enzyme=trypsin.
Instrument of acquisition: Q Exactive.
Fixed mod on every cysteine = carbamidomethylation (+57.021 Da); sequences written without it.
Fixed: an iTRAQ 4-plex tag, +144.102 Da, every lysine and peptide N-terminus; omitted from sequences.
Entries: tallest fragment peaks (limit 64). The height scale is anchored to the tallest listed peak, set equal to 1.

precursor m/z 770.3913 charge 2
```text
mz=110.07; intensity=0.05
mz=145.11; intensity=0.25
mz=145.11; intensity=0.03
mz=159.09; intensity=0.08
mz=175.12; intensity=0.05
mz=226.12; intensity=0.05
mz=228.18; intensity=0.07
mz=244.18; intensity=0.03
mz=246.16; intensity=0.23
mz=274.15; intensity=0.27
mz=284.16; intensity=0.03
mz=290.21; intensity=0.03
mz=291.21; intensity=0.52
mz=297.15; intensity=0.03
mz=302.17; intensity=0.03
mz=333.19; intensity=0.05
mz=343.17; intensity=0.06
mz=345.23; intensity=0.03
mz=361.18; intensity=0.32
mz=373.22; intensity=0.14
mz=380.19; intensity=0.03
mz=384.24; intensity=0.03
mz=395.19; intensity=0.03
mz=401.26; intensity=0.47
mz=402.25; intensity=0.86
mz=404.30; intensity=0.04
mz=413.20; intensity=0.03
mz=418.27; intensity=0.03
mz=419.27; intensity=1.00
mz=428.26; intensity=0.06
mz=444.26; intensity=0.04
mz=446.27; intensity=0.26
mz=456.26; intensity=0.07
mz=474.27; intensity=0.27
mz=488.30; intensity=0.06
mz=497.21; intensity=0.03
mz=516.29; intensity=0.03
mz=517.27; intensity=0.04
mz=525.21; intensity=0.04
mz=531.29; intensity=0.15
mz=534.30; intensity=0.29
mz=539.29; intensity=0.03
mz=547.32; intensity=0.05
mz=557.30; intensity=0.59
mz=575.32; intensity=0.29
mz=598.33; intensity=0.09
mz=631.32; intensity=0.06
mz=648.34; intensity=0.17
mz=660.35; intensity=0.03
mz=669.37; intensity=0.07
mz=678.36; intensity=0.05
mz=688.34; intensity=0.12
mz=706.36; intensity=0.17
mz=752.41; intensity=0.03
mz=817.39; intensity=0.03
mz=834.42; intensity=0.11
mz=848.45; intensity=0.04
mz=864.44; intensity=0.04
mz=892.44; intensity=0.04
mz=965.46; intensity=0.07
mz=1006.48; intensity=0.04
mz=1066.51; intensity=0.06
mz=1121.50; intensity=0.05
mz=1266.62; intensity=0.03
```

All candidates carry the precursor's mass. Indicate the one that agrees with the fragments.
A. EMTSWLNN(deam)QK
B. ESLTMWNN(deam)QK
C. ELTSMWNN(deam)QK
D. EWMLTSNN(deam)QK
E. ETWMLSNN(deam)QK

ESLTMWNN(deam)QK, labeled B. Matches among the b and y ions: 9 for A, 16 for B, 13 for C, 9 for D and 10 for E.

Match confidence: 99%
Peak annotations: [(419.27, "y2"), (402.25, "y2-NH3"), (557.30, "b4-H2O"), (291.21, "y1"), (401.26, "y2-H2O"), (361.18, "b2"), (534.30, "y3"), (575.32, "b4"), (274.15, "b1"), (474.27, "b3"), (446.27, "a3"), (145.11, "whole tag"), (246.16, "a1"), (648.34, "y4"), (706.36, "b5"), (688.34, "b5-H2O"), (834.42, "y5"), (159.09, "W immonium"), (965.46, "y6"), (456.26, "b3-H2O"), (631.32, "y4-NH3"), (343.17, "b2-H2O"), (1066.51, "y7"), (1121.50, "b8"), (333.19, "a2"), (547.32, "a4"), (678.36, "a5"), (517.27, "y3-NH3"), (892.44, "b6"), (1006.48, "b7"), (864.44, "a6"), (1266.62, "y9"), (284.16, "internal-SLT-H2O"), (302.17, "internal-SLT"), (817.39, "y5-NH3"), (516.29, "y3-H2O")]